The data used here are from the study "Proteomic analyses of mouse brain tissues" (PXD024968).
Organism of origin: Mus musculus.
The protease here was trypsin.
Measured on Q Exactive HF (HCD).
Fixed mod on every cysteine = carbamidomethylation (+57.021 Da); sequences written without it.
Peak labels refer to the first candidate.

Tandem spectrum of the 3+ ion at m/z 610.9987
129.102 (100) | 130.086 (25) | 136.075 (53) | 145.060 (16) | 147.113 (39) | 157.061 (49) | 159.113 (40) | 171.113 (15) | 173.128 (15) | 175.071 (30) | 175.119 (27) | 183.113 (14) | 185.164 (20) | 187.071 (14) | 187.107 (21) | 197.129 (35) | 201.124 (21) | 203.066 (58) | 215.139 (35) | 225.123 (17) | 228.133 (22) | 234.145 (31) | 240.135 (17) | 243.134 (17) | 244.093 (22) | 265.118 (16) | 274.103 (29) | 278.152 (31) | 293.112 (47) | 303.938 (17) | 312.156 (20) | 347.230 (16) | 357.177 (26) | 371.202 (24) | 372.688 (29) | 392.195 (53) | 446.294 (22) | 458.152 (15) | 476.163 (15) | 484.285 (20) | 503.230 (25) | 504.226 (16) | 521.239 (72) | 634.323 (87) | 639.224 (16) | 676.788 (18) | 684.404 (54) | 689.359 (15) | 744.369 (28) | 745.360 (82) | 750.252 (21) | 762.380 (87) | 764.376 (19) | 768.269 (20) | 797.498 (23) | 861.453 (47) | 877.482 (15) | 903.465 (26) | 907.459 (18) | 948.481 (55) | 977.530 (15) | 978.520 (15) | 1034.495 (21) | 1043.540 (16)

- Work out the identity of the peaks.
  y1+ (147.113), y2+ (234.145), y3+ (371.202), y4+ (484.285), y6+ (684.404), y7+ (797.498), y9+ (1043.540), b6+ (689.359), b8+ (903.465), b9+ (1034.495), y1-H2O+ (129.102), y1-NH3+ (130.086)

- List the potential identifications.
  TKFQSPVDMLSILHSK
Confidence in the match: very strong
Another precursor seems to contribute: SDSGEYELSVQIENMK [z=3] - b2+ (203.066), y2+ (278.152), y3+ (392.195), b5+ (476.163), y4+ (521.239), y5+ (634.323), b6+ (639.224), y6+ (762.380), b7+ (768.269), y7+ (861.453), y8+ (948.481)